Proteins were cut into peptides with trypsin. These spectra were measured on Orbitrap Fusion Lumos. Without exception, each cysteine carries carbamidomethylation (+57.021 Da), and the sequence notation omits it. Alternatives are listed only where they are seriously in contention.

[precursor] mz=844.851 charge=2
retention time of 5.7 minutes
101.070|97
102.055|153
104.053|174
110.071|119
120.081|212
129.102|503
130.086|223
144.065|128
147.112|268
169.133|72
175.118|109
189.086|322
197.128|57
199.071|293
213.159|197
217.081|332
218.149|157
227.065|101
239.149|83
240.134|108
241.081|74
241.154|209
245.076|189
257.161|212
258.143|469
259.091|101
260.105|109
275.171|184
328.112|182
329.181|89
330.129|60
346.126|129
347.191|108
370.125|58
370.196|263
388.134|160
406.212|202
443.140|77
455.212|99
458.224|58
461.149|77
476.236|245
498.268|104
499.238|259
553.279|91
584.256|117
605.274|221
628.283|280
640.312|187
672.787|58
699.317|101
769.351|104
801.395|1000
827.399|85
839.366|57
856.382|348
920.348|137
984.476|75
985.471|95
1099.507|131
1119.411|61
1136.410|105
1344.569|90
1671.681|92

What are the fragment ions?
y1-H2O (129.10), y2-NH3 (258.14), y7 (856.38), b2 (217.08), a2 (189.09), b2-H2O (199.07), y1 (147.11), y1-NH3 (130.09), imm. F (120.08), y2-H2O (257.16), y3 (406.21), int ED (245.08), y5 (640.31), y2 (275.17), b3-H2O (328.11), imm. M (104.05), imm. E (102.06), b8 (920.35), y9 (1099.51), b3 (346.13), int MQ (260.11), b10 (1136.41), y6 (769.35), int ED-H2O (227.07), imm. Q (101.07), y4 (553.28), b4 (461.15), b4-H2O (443.14), y8 (984.48), b10-NH3 (1119.41), y7-NH3 (839.37)

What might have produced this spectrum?
DTEDEDKSESFMQK, 99%

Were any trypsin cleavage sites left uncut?
n = 1; after K7.

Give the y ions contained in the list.
y1, y2, y3, y4, y5, y6, y7, y8 and y9.

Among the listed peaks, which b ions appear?
b2, b3, b4, b8 and b10.